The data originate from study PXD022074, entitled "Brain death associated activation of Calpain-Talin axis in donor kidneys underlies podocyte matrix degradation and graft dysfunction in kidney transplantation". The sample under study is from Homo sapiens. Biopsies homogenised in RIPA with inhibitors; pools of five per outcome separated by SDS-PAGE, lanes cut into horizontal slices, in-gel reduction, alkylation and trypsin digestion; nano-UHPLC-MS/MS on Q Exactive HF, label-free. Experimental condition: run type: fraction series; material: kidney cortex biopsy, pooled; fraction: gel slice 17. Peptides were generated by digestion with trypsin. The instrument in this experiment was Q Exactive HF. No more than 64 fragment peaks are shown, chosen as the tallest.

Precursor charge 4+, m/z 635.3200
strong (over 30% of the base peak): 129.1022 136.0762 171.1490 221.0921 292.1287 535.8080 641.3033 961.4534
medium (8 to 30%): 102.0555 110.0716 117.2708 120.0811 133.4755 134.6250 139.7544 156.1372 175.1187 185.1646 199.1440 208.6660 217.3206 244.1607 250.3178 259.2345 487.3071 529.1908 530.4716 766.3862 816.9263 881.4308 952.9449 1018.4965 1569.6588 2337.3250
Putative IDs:
  YGALVIC[Carbamidomethyl]ETSEQKTNLEDVGRR [90%]
PTMs: carbamidomethylation on C7
Elemental formula: C106H176N32O38S
Precursor error: -1.4 ppm
Backbone bonds with an ion: 8 of 21
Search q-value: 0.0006
Residues whose order the peaks leave open: Y1-G2, L4-I6, S10-D18, V19-R21
Ion assignments: 175.1187 is y1 | 487.3071 is y4 | 244.1607 is y4^2 | 766.3862 is y13^2 | 816.9263 is y14^2 | 881.4308 is y15^2 | 961.4534 is y16^2 | 641.3033 is y16^3 | 221.0921 is b2 | 292.1287 is b3 | 952.9449 is y16-NH3^2 | 102.0555 is imm. E | 136.0762 is imm. Y